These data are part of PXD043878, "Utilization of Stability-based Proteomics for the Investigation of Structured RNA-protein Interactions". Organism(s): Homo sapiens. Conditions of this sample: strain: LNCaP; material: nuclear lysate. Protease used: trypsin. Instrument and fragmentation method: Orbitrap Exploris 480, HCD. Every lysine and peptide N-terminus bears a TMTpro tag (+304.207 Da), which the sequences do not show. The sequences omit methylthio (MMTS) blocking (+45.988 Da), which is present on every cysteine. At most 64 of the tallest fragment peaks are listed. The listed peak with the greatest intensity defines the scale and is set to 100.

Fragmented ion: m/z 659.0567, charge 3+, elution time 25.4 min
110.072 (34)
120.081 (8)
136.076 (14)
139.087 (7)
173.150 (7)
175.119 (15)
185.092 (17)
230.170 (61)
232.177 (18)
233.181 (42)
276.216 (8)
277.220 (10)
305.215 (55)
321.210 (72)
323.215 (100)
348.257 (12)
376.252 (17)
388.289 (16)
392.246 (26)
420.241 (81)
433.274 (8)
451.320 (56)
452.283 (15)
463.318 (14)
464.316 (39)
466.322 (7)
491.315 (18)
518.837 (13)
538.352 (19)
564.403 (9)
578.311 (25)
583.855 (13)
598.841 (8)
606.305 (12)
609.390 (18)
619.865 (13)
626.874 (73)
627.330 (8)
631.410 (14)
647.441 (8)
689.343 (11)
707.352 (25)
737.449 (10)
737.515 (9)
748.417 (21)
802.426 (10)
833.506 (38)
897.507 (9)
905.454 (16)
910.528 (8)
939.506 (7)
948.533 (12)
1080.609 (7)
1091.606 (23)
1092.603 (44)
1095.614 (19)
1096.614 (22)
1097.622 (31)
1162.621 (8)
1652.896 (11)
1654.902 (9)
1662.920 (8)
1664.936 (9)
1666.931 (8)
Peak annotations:
whole tag 305.215
y1 451.320
b4^2 518.837
y2 538.352
y3 609.390
b6^2 619.865
y4 737.449
b1 737.515
y6 939.506
Leading candidate: KLADSDQASK
P(correct): 90%
Molecular formula: C67[13C]21H150N16[15N]6O27
Precursor mass error: -4.3 ppm
Bond coverage: 6 of 9
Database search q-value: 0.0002
Protein match: Nuclear mitotic apparatus protein 1 (NUMA1, Q14980)
Species: Homo sapiens
Neutral mass: 1974.148 Da
Residues whose order the peaks leave open: L2-D4, S5-D6